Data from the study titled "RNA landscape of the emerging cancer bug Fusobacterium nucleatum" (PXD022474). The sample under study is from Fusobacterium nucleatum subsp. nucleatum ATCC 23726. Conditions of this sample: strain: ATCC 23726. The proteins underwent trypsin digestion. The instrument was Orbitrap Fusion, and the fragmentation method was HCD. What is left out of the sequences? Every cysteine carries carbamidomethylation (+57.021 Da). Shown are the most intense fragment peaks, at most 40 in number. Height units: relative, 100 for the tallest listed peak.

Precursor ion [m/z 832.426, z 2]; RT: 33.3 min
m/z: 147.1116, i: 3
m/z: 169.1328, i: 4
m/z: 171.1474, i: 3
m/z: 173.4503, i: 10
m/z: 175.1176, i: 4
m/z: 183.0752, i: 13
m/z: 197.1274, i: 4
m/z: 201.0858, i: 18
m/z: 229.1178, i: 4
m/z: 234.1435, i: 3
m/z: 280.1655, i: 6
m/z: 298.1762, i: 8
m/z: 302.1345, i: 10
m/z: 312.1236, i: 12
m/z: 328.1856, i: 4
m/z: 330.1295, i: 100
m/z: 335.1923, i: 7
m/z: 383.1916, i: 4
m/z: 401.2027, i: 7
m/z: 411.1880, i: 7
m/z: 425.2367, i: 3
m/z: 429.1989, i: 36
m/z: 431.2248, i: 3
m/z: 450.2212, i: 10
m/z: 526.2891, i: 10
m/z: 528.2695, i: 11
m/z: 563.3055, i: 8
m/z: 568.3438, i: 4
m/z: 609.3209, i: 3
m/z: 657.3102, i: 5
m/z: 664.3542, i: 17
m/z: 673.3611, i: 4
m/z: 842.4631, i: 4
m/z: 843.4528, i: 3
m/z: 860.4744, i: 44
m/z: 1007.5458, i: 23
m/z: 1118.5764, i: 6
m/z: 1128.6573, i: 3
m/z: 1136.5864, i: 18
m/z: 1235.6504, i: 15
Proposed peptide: (+42.01)-TGEVVEFPVTLDTSK (prob. 0.85)
Modified residues: acetylation on the N-terminus
Chemical formula: C74H118N16O27
Calculated mass: 1662.8352 Da
Bond coverage: 12 of 14
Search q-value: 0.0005
Source protein: Electron transfer flavoprotein FAD-binding domain protein (etfA, D5RDU7)
Location: 234-248
Organism: Fusobacterium nucleatum
Observed mass: 1662.837 Da
Peak labels: 147.11 is y1 +K, 234.14 is y2 +S, 335.19 is y3 +T, 450.22 is y4 +D, 563.31 is y5 +L, 664.35 is y6 +T, 860.47 is y8 +PV, 1007.55 is y9 +F, 1136.59 is y10 +E, 1235.65 is y11 +V, 201.09 is b2 +(+42.01)-TG, 330.13 is b3 +E, 429.20 is b4 +V, 528.27 is b5 +V, 657.31 is b6 +E, 842.46 is y8-H2O, 843.45 is y8-NH3, 1118.58 is y10-H2O, 609.32 is y11-H2O 2+, 183.08 is b2-H2O, 312.12 is b3-H2O, 411.19 is b4-H2O, 302.13 is a3, 401.20 is a4, 169.13 is int. PV-CO, 197.13 is int. PV, 229.12 is int. EV, 280.17 is int. PVT-H2O, 298.18 is int. PVT, 328.19 is int. EVV, 526.29 is int. PVTLD